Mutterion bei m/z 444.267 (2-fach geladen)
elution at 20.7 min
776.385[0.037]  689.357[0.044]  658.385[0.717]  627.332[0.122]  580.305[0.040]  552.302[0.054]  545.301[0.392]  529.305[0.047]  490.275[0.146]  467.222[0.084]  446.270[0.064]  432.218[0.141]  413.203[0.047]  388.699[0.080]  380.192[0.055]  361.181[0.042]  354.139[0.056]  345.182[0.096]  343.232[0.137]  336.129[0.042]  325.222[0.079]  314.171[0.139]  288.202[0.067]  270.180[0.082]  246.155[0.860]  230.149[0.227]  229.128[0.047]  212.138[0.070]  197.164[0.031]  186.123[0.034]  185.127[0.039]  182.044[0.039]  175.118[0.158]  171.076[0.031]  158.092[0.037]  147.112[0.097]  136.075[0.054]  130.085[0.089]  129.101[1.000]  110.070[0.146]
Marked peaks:
| m/z | ion |
|---|---|
| 246.155 | y2+ |
| 658.385 | y6+ |
| 545.301 | y5+ |
| 230.149 | b2+ |
| 175.118 | y1+ |
| 432.218 | y4+ |
| 343.232 | b3+ |
| 325.222 | b3-H2O+ |
| 212.138 | b2-H2O+ |
| 229.128 | y2-NH3+ |
| 361.181 | y3+ |
| 185.127 | int. IA |
| 158.092 | y1-NH3+ |
Putative IDs: {"TKLIADAR": "confident"}
Chemical formula: C38H70N12O12
Calculated mass: 886.5236 Da
Explained intensity: 51%
Backbone bonds with an ion: 6 of 7
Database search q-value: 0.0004
Protein match: DNA-directed RNA polymerase subunit beta' (rpoC, A5FIJ4)
Position in protein: 671-678
Species: Flavobacterium johnsoniae
Precursor neutral mass: 886.519 Da
Probable second peptide in the scan: LSHELYK/2 at m/z 445.24, with y1+ 147.112, b4+ 467.222, y4+ 552.302, b5+ 580.305, y5+ 689.357, y6+ 776.385

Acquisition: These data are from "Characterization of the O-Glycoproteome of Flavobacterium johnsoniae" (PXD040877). Taxonomy: Flavobacterium johnsoniae UW101. The digest was prepared with trypsin. Note that the instrument was Orbitrap Fusion Lumos.